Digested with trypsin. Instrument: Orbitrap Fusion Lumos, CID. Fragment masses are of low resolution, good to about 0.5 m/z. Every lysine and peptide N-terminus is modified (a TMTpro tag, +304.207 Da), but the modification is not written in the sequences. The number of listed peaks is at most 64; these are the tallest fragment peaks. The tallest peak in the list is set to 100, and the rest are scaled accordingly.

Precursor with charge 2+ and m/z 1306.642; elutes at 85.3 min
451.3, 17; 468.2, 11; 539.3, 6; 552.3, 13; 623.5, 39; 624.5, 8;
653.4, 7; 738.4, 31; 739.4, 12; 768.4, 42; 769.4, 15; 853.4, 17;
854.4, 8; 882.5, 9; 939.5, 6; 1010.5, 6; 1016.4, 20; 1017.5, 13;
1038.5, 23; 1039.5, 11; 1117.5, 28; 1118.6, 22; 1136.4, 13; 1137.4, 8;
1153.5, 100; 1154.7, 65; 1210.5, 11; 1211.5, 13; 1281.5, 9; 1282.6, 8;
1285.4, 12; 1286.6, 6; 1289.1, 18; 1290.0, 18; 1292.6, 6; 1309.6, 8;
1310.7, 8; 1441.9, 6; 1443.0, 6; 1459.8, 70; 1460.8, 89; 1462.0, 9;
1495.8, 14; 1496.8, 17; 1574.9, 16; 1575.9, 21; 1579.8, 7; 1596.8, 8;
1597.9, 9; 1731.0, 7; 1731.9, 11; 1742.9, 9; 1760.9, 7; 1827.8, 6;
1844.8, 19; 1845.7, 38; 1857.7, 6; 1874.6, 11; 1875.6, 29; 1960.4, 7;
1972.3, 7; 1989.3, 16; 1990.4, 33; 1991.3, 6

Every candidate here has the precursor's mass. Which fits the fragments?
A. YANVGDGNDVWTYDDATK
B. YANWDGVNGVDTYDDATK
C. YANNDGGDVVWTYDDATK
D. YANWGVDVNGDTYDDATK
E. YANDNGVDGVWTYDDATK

Selected: E, YANDNGVDGVWTYDDATK. Matching the b and y ions to the spectrum gives 16 for A, 15 for B, 20 for C, 15 for D and 25 for E.

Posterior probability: 99%
Peaks accounted for:
451.3	y1
468.2	b1
539.3	b2
552.3	y2
623.5	y3
624.5	y3 13C
653.4	b3
738.4	y4
739.4	y4 13C
768.4	b4
769.4	b4 13C
853.4	y5
882.5	b5
939.5	b6
1010.5	a7
1016.4	y6
1017.5	y6 13C
1038.5	b7
1039.5	b7 13C
1117.5	y7
1118.6	y7 13C
1136.4	b8-NH3
1137.4	b8-NH3 13C
1153.5	b8
1154.7	b8 13C
1210.5	b9
1292.6	b10-NH3
1309.6	b10
1441.9	y10-H2O
1443.0	y10-H2O 13C
1459.8	y10
1495.8	b11
1574.9	y11
1579.8	b12-NH3
1596.8	b12
1597.9	b12 13C
1731.0	y13
1731.9	a13
1827.8	y14-NH3
1844.8	y14
1857.7	b14-NH3